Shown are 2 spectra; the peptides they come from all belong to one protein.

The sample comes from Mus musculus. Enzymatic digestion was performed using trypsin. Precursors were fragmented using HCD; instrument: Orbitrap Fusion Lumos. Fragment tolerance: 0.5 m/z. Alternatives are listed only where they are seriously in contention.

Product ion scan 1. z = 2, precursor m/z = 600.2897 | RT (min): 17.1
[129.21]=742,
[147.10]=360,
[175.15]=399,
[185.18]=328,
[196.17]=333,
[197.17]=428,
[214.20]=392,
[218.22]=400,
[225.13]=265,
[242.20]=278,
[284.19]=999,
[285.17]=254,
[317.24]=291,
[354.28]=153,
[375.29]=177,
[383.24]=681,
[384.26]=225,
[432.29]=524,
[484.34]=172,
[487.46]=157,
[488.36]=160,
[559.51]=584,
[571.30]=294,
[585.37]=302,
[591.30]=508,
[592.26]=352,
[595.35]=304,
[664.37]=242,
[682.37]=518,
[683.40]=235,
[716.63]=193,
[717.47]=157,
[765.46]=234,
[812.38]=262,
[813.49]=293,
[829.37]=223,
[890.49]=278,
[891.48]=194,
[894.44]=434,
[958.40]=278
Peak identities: y1 +R = 175.15 | y3 +TV = 375.29 | y4 +G = 432.29 | y5 +Y = 595.35 | y6 +S = 682.37 | y7 +M(ox) = 829.37 | y8 +E = 958.40 | b2 +QL = 242.20 | y6-H2O = 664.37 | y7-NH3 = 812.38 | b2-NH3 = 225.13 | b3-NH3 = 354.28 | a2 = 214.20 | prec-H2O(2+) = 591.30 | y6 13C = 683.40
Shortlist:
#1 QLEM(ox)SYGTVR 99%

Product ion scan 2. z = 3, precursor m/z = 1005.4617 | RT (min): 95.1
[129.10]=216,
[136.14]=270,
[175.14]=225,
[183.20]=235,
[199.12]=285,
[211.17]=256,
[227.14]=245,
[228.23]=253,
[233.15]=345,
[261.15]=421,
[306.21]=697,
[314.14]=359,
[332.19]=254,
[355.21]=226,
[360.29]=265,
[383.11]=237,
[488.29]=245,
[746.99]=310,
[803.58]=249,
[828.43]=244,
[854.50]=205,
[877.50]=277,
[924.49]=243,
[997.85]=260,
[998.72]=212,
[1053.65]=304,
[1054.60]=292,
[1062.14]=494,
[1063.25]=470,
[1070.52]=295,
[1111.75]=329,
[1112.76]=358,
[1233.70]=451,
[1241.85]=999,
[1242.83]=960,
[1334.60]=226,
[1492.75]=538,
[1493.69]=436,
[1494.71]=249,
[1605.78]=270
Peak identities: y1 +R = 175.14 | y2 +M = 306.21 | y3(2+) +D = 211.17 | y7 = 854.50 | y9 +SE = 1070.52 | y11 +TY = 1334.60 | y13 +GT = 1492.75 | y13(2+) = 746.99 | y14 +L = 1605.78 | y14(2+) = 803.58 | y17(2+) +FEI = 997.85 | y18(2+) +Q = 1062.14 | y19(2+) +V = 1111.75 | y21(2+) +PY = 1241.85 | y21(3+) = 828.43 | b3 +EDS = 332.19 | b2-H2O = 227.14 | b3-H2O = 314.14 | y16(2+) or y24(3+) = 924.49 | y10 or b22(2+) = 1233.70 | immonium Y = 136.14 | y13 13C = 1493.69
Shortlist:
#1 EDSSNPYVQFEILGTTYSETFGKDMR 99%

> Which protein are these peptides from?
Glutamate receptor ionotropic, delta-1 (Grid1, Q61627).

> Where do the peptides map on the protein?
EDSSNPYVQFEILGTTYSETFGKDMR (385-410), QLEMSYGTVR (674-683).

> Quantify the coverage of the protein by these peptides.
The peptides cover 36 of the 1009 residues, i.e. 4%.